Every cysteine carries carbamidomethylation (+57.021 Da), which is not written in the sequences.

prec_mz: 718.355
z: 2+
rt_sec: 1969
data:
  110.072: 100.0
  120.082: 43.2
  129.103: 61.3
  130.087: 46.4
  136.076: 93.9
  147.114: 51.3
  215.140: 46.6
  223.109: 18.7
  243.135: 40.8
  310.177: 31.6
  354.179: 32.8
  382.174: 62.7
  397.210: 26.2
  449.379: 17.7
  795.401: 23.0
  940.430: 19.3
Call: IEFNHNANVSYK, probability 0.99
Theoretical neutral mass: 1434.6892 Da
Backbone bonds with an ion: 6 of 11
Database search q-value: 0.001
Protein's organism: Equus caballus
Labelled peaks: 110.072 immonium H | 120.082 immonium F | 129.103 y1-H2O | 130.087 y1-NH3 | 136.076 immonium Y | 147.114 y1 | 215.140 a2 | 243.135 b2 | 310.177 y2 | 397.210 y3 | 795.401 y7 | 940.430 b8

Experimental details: Source organism: Equus caballus. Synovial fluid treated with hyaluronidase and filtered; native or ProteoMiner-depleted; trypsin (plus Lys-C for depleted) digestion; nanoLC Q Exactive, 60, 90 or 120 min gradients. Recorded for this sample: material: synovial fluid; extract: ProteoMiner depleted. Protein digestion was performed with trypsin. For these measurements the instrument was Q Exactive.